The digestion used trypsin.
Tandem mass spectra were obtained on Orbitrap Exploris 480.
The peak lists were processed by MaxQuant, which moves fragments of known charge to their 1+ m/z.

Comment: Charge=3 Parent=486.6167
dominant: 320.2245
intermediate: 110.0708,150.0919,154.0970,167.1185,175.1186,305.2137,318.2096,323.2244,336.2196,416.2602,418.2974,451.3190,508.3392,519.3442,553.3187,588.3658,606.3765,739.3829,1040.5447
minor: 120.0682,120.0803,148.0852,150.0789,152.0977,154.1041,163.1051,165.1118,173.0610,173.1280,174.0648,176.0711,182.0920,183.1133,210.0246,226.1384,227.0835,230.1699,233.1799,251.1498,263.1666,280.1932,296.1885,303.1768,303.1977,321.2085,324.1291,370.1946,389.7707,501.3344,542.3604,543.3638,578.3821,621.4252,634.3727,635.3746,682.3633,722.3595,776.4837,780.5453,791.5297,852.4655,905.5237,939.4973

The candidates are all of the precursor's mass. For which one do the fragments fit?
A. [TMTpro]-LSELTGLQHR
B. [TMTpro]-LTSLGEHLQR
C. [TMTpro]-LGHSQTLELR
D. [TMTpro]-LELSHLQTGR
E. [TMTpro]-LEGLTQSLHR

B

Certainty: 0.99
Identified fragments:
| m/z | ion |
|---|---|
| 110.0708 | Imm-H |
| 175.1186 | y1 |
| 303.1768 | y2 |
| 305.2137 | tag ion |
| 324.1291 | int(GEH) |
| 370.1946 | y6++ |
| 416.2602 | y3 |
| 418.2974 | b1 |
| 501.3344 | b2-H2O |
| 519.3442 | b2 |
| 553.3187 | y4 |
| 578.3821 | a3 |
| 588.3658 | b3-H2O |
| 606.3765 | b3 |
| 682.3633 | y5 |
| 722.3595 | y6-NH3 |
| 739.3829 | y6 |
| 776.4837 | b5 |
| 852.4655 | y7 |
| 905.5237 | b6 |
| 939.4973 | y8 |
| 1040.5447 | y9 |